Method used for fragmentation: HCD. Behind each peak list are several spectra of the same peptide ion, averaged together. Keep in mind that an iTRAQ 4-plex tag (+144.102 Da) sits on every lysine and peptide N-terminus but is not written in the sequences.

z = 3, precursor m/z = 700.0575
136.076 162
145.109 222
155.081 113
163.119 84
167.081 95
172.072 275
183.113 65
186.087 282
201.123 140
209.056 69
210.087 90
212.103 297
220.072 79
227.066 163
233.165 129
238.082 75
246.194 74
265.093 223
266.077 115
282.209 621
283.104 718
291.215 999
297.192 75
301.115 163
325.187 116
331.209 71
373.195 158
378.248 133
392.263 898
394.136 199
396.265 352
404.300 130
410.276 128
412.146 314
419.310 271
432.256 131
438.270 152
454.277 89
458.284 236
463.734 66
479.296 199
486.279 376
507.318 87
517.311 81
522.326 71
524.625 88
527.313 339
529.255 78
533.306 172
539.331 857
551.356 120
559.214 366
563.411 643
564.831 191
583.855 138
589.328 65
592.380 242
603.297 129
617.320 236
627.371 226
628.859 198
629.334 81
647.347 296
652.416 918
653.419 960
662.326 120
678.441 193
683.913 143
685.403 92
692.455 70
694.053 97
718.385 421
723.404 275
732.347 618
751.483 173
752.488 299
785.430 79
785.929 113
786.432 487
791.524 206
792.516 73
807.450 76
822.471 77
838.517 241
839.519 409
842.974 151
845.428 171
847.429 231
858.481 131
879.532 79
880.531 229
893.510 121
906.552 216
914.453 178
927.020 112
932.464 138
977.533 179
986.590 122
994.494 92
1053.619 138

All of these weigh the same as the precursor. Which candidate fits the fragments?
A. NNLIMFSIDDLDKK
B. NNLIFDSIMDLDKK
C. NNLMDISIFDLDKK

The answer is C.

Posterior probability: 0.99
Peaks accounted for: 291.215 y1, 563.411 y2, 282.209 y2++, 678.441 y3, 791.524 y4, 396.265 y4++, 906.552 y5, 1053.619 y6, 527.313 y6++, 583.855 y7++, 627.371 y8++, 683.913 y9++, 373.195 b2, 486.279 b3, 617.320 b4, 732.347 b5, 845.428 b6, 932.464 b7, 331.209 y3-NH3++, 914.453 b7-H2O, 458.284 a3, 589.328 a4, 694.053 p-H2O+++, 145.109 whole tag, 792.516 y4 13C